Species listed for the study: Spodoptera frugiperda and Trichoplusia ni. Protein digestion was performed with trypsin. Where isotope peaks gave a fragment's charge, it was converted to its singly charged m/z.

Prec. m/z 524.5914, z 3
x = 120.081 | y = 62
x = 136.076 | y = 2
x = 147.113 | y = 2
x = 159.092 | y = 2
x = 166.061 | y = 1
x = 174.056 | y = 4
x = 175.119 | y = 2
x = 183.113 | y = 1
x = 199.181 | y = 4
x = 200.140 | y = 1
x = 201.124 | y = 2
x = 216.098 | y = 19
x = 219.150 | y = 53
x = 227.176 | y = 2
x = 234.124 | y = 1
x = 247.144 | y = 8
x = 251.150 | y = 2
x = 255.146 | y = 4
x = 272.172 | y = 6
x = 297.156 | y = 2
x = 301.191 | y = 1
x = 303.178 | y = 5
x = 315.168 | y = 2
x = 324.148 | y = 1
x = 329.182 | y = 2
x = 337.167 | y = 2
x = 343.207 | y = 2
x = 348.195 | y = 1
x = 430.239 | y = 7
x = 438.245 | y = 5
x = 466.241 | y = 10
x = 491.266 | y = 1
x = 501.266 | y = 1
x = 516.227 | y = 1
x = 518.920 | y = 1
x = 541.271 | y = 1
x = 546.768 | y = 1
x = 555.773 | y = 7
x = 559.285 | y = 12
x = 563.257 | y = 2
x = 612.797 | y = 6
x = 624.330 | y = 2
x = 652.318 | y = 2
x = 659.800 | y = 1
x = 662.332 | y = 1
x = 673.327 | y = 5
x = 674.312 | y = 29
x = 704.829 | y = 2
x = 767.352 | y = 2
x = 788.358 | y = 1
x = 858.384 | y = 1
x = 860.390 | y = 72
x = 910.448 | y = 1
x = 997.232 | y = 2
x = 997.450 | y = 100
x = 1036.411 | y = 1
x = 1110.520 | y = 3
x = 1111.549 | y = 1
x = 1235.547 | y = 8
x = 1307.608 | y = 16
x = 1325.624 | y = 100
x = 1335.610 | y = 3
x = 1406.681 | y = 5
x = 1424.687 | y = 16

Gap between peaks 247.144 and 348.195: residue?
The gap is 101.051, which matches threonine (T), residue mass 101.048.

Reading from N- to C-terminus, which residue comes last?
Arginine [R].

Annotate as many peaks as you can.
y1 175.119
y2 272.172
y3 343.207
y4 430.239
y5 559.285
y6 674.312
y7 860.390
y8 997.450
y9 1110.520
y9++ 555.773
y10++ 612.797
y11 1325.624
y12 1424.687
b2 247.144
b3 348.195
y2-NH3 255.146
y5-H2O 541.271
y9-H2O++ 546.768
y11-H2O 1307.608
y12-H2O 1406.681
b9-NH3++ 563.257
a2 219.150
prec-NH3+++ 518.920
int(VT-H2O) 183.113
int(VT) 201.124
int(TN) 216.098
int(IH) 251.150
int(VTN-H2O) 297.156
int(VTN) 315.168
int(HW) 324.148
int(TNI) 329.182
int(TNIH) 466.241
F immonium 120.081
W immonium 159.092

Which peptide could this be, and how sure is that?
FVTNIHWDESAPR
ID confidence: confident, 99%

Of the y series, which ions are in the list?
y1, y2, y3, y4, y5, y6, y7, y8, y9, y10, y11 and y12.

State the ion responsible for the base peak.
m/z 1325.624 corresponds to y11, i.e. the last 11 residues (TNIHWDESAPR), charge 1+.